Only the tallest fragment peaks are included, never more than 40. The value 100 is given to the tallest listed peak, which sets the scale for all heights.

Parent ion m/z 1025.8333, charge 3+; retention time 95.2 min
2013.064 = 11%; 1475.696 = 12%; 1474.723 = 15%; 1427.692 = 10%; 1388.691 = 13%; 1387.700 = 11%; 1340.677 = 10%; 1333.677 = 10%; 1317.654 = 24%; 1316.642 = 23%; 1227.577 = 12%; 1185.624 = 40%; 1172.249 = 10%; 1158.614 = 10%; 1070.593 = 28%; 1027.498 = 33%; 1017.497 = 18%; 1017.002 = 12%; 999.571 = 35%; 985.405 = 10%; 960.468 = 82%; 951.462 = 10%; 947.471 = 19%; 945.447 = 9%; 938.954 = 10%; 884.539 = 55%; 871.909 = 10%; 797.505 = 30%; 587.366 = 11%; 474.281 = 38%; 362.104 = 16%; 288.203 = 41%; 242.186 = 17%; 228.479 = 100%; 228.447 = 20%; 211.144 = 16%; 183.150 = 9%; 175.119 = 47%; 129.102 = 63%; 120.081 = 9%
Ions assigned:
884.539	y7
175.119	y1
288.203	y2
1185.624	y10
474.281	y3
999.571	y8
797.505	y6
1070.593	y9
1317.654	y11 isotope
1316.642	y11
242.186	b2
211.144	internal-IP
1474.723	y13
1387.700	y12
587.366	y4
871.909	b16-NH3++
183.150	internal-IP-CO
Sequence: KIPLMNGEEVDM[Oxidation]DLSAMDADSPLLWIR [0.60]; alternatively KIPLM[Oxidation]NGEEVDMDLSAMDADSPLLWIR [0.35]
Same sequence; the site is what is uncertain.
Source protein: Transcription initiation factor TFIID subunit 2 (TAF2, Q6P1X5)
Protein positions: 603-629
Species: Homo sapiens

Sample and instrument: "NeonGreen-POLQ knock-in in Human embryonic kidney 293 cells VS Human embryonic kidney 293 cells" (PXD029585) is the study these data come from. The sample was prepared from Homo sapiens. Sample conditions: strain: HEK-293T; material: nuclear extract; extract: mNeonGreen-Trap immunoprecipitation. Proteins were cut into peptides with trypsin. Instrument used: Orbitrap Exploris 480. Fragmentation used: HCD.